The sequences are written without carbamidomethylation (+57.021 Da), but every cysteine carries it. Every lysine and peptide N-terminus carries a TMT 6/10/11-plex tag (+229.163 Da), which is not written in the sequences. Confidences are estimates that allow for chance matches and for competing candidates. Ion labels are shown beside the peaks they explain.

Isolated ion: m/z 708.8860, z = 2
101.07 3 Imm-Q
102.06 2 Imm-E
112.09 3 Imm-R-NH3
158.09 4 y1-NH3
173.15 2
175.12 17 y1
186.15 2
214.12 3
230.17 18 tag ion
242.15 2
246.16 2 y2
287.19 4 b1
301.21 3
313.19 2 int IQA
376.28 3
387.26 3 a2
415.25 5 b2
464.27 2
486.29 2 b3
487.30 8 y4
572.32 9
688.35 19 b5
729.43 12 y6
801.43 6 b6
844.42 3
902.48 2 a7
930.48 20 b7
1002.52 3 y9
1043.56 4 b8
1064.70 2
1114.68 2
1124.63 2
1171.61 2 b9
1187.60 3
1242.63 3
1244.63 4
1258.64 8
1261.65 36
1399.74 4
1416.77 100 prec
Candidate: GQASDIEIQAR - 99%
Elemental formula: C56[13C]4H102N17[15N]O21 | Calculated mass: 1415.7571 Da | Cleavages seen: 9 of 10 | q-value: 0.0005 | Protein's organism: Cupriavidus necator | Neutral mass: 1415.757 Da

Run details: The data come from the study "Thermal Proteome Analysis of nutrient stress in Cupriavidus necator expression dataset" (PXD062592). The sample comes from Cupriavidus necator H16. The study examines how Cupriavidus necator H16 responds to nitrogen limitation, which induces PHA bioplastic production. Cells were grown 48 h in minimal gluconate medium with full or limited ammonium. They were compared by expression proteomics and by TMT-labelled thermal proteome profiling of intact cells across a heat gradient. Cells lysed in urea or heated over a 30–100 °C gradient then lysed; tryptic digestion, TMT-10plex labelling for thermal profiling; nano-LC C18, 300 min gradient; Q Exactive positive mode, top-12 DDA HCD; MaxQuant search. Enzyme: trypsin. Instrument of acquisition: Q Exactive. Fragments with a clear isotope pattern were recalculated as singly charged ions.